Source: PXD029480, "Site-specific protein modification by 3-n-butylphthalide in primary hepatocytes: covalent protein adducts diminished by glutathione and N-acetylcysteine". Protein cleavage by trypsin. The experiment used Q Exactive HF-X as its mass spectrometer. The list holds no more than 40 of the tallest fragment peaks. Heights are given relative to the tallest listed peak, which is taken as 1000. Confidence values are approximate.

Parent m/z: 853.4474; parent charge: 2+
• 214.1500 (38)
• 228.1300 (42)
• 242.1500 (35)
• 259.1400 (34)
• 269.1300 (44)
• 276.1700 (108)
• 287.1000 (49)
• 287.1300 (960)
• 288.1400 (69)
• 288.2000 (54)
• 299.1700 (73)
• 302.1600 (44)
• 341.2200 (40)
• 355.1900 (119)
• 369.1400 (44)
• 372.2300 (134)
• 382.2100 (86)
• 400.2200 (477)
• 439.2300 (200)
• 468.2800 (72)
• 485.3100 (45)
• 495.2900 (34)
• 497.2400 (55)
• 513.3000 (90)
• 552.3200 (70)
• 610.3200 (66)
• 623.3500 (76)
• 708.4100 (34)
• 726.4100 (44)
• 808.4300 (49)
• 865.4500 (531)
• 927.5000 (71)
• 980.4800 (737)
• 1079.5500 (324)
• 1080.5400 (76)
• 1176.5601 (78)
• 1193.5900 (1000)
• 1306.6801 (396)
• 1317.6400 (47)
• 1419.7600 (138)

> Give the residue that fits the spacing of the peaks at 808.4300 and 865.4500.
The step is 57.0200; glycine (G) has residue mass 57.0215 and matches it.

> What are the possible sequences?
TGQLINVDGGQALYTR, probability 99%

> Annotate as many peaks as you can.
[(242.1500, "internal QL"), (259.1400, "a3"), (276.1700, "y2"), (287.1300, "b3"), (299.1700, "internal GQL"), (341.2200, "internal LIN"), (382.2100, "b4-H2O"), (400.2200, "b4"), (439.2300, "y3"), (485.3100, "a5"), (495.2900, "b5-H2O"), (513.3000, "b5"), (552.3200, "y4"), (610.3200, "b6-NH3"), (623.3500, "y5"), (708.4100, "b7-H2O"), (726.4100, "b7"), (808.4300, "y7"), (865.4500, "y8"), (980.4800, "y9"), (1079.5500, "y10"), (1176.5601, "y11-NH3"), (1193.5900, "y11"), (1306.6801, "y12"), (1419.7600, "y13")]

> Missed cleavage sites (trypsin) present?
None present.

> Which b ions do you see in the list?
b3, b4, b5 and b7.

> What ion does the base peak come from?
The peak at m/z 1193.5900 is assigned to y11, which represents the last 11 residues (NVDGGQALYTR), charge 1+.

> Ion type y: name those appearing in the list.
y2, y3, y4, y5, y7, y8, y9, y10, y11, y12 and y13.